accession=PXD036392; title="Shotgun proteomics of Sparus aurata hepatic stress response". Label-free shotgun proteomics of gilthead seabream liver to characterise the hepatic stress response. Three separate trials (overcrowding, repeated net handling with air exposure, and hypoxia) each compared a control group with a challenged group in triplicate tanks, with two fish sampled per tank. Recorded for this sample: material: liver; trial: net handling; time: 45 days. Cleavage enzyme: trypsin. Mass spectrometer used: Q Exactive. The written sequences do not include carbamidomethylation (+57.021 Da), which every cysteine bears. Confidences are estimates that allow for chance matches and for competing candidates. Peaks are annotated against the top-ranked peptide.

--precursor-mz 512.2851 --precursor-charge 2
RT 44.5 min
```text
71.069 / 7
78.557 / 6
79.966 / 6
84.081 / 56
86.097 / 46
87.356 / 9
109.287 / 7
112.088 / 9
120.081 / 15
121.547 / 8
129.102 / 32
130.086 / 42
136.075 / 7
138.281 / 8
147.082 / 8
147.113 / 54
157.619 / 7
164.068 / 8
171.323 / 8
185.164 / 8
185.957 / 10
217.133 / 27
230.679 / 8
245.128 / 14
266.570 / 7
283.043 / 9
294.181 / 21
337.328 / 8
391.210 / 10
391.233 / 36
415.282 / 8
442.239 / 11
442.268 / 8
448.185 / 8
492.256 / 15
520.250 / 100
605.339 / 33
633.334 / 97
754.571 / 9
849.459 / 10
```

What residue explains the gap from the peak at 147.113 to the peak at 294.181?
With a residue mass of 147.068, phenylalanine (F) matches the gap of 147.068.

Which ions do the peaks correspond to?
147.113,y1
294.181,y2
391.233,y3
391.210,b3
520.250,b4
633.334,b5
129.102,y1-H2O
130.086,y1-NH3
492.256,a4
605.339,a5
217.133,int PF-CO
245.128,int PF
84.081,imm K-NH3
86.097,imm L/I
112.088,imm R-NH3
120.081,imm F
136.075,imm Y

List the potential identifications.
RYAEIPFK
Confidence: high, 99%